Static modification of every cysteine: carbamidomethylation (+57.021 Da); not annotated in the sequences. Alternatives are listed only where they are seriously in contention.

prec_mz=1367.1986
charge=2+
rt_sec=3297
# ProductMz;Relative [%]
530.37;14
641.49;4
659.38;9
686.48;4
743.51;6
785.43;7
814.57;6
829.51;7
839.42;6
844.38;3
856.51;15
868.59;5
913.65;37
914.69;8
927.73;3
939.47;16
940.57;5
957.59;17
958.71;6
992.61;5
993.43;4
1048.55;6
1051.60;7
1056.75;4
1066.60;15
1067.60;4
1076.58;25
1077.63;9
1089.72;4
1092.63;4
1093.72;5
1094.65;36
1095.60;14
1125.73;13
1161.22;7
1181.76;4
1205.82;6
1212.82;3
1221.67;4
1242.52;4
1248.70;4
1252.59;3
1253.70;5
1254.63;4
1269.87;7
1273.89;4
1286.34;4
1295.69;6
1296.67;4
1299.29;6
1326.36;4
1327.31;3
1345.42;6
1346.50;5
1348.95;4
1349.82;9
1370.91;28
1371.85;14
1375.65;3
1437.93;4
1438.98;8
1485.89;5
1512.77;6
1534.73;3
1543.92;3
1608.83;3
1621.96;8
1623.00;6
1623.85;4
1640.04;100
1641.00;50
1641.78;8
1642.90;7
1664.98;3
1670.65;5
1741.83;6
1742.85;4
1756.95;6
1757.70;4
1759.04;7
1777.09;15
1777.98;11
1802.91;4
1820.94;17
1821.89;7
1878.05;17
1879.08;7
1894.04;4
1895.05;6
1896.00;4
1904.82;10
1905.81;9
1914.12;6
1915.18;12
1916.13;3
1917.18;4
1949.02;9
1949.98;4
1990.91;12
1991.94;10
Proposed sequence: HIIEEYATHPGDTGSPDVQIALLTR
P(correct): 99%
Also possible: none close
Modified residues: none; Elemental formula: C120H189N33O40; Theoretical neutral mass: 2732.3770 Da; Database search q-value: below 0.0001; Protein: Small ribosomal subunit protein uS15 (rpsO, U1GB08); Organism: Cutibacterium granulosum; Order not shown by the fragments: H1-E5, P10-G11, P16-D17, I20-R25
Identified fragments: y16 1640.04, y16 isotope 1641.00, y8 913.65, b9 1094.65, y13 1370.91, b9-H2O 1076.58, b17 1820.94, b8 957.59, y18 1878.05, b8-H2O 939.47, b7 856.51, y17 1777.09, a9 1066.60, b9 isotope 1095.60, y13 isotope 1371.85, y10 1125.73, y17 isotope 1777.98, y19 1949.02, b9-H2O isotope 1077.63, y8 isotope 914.69, y16-H2O 1621.96, y18 isotope 1879.08, b6 785.43, y17-H2O 1759.04, b17 isotope 1821.89, y12 1269.87, b8 isotope 958.71, y14++ 743.51, y7 814.57, y14 1485.89, y19 isotope 1949.98, b11 1248.70, y6 686.48, y20++ 1056.75, b17-H2O 1802.91, b15 1608.83, y11 1212.82

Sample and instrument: This sample is of Cutibacterium granulosum DSM 20700 origin. The digest was prepared with trypsin. For these measurements the instrument was Orbitrap Fusion Lumos and fragmentation was done by CID. Fragment m/z values are accurate only to about 0.5.